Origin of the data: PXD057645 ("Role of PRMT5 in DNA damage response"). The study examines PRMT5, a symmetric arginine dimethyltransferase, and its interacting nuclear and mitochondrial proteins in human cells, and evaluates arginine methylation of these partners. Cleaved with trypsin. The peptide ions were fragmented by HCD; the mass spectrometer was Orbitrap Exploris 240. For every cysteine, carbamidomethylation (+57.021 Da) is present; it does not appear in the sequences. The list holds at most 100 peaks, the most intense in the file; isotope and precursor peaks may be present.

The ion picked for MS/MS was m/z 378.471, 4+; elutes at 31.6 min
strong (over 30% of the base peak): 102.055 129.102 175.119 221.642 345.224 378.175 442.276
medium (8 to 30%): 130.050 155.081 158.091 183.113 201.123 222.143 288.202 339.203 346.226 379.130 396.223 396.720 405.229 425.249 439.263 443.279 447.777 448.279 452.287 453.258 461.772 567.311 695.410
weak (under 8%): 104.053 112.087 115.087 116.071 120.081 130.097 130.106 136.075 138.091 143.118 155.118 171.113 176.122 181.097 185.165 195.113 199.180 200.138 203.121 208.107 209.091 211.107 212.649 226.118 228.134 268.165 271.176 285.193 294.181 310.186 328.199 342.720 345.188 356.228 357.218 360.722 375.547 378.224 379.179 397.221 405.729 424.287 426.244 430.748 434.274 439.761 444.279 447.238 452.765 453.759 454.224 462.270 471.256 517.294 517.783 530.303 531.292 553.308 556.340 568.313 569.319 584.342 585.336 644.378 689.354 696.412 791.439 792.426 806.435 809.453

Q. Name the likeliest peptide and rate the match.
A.
* EVKIDKNLEPGLR, probability 0.99

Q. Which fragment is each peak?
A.
175.119	y1
288.202	y2
345.224	y3
442.276	y4
221.642	y4(2+)
158.091	y1-NH3
271.176	y2-NH3
328.199	y3-NH3
425.249	y4-NH3
553.308	y5-H2O
211.107	b2-H2O
339.203	b3-H2O
452.287	b4-H2O
567.311	b5-H2O
695.410	b6-H2O
809.453	b7-H2O
405.229	b7-H2O(2+)
461.772	b8-H2O(2+)
102.055	a1
201.123	a2
143.118	internal-GL-CO
155.081	internal-PG
171.113	internal-GL
200.138	internal-NL-CO
228.134	internal-NL
268.165	internal-PGL
356.228	internal-KNL
471.256	internal-IDKN
112.087	R-NH3 immonium
176.122	y1 isotope
222.143	y4(2+) isotope
346.226	y3 isotope
405.729	b7-H2O(2+) isotope
443.279	y4 isotope
444.279	y4 2nd isotope
462.270	b8-H2O(2+) isotope
568.313	b5-H2O isotope
569.319	b5-H2O 2nd isotope
696.412	b6-H2O isotope